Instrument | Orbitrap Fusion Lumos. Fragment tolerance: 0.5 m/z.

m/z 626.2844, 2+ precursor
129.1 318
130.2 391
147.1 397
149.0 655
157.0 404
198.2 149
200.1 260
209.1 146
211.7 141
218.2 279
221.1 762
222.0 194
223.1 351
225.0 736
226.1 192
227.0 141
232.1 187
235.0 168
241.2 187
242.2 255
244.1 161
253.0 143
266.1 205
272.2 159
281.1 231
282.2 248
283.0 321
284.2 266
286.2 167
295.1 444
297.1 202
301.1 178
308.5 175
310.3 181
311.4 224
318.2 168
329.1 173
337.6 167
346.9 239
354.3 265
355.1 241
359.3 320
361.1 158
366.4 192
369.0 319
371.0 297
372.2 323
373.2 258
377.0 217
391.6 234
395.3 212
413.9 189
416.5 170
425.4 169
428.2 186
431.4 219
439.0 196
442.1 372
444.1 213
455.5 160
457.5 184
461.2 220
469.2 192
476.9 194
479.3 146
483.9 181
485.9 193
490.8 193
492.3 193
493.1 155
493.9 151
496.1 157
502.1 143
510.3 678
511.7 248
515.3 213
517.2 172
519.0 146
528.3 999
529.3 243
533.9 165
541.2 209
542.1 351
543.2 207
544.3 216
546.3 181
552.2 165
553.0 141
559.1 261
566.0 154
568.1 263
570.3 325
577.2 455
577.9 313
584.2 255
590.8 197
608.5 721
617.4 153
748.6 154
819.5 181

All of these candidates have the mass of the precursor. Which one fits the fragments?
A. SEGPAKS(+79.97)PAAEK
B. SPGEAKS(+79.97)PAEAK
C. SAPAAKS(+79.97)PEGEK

The answer is B. Matched b and y ions: 8 for A, 11 for B and 6 for C.

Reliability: probable, 90%
Competing matches: PSGEAKS(+79.97)PAEAK	unlikely, 5%
Peaks accounted for (best match): 129.1 y1-H2O, 147.1 y1, 157.0 a2, 200.1 y2-H2O, 218.2 y2, 242.2 b3, 369.0 b8-H3PO4^2 or b7^2, 371.0 b4, 442.1 b5, 515.3 y5, 570.3 b6, 577.2 precursor-H3PO4^2, 617.4 precursor-H2O^2